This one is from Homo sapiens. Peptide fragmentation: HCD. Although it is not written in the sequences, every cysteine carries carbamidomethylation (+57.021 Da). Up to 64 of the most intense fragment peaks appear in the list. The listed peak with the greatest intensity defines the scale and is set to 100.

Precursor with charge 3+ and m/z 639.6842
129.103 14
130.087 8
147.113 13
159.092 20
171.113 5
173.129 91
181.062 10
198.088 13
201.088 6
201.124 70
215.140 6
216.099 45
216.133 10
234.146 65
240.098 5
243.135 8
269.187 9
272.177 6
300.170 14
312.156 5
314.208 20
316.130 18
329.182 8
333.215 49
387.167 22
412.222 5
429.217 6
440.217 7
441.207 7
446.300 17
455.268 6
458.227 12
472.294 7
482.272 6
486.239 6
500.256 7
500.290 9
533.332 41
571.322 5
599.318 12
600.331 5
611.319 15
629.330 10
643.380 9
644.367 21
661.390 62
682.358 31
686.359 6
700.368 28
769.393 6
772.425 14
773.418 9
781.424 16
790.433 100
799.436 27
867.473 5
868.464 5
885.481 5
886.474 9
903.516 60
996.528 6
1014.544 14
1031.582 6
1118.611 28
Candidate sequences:
* SLLWEAVSQLEQSIVSK (prob. 99%)
PTMs: none
Theoretical neutral mass: 1916.0255 Da
Precursor mass error: +2.8 ppm
Cleavages seen: 15 of 16
From protein: Disabled homolog 2-interacting protein (DAB2IP, Q5VWQ8)
Position in protein: 622-638
Organism: Homo sapiens
Measured neutral mass: 1916.031 Da
Fragment ions: 147.11: y1; 234.15: y2; 333.22: y3; 446.30: y4; 533.33: y5; 661.39: y6; 790.43: y7; 903.52: y8; 1031.58: y9; 1118.61: y10; 201.12: b2; 314.21: b3; 500.29: b4; 629.33: b5; 700.37: b6; 799.44: b7; 886.47: b8; 129.10: y1-H2O; 130.09: y1-NH3; 216.13: y2-H2O; 215.14: y4-NH3++; 643.38: y6-H2O; 644.37: y6-NH3; 772.43: y7-H2O; 482.27: b4-H2O; 611.32: b5-H2O; 682.36: b6-H2O; 781.42: b7-H2O; 868.46: b8-H2O; 996.53: b9-H2O; 173.13: a2; 472.29: a4; 171.11: internal AV; 198.09: internal SQ-H2O; 201.09: internal EA; 216.10: internal SQ; 243.14: internal LE; 272.18: internal LW-CO; 300.17: internal LW; 316.13: internal WE; 329.18: internal SQL; 387.17: internal WEA; 429.22: internal LWE; 458.23: internal SQLE; 486.24: internal WEAV; 500.26: internal LWEA; 159.09: imm. W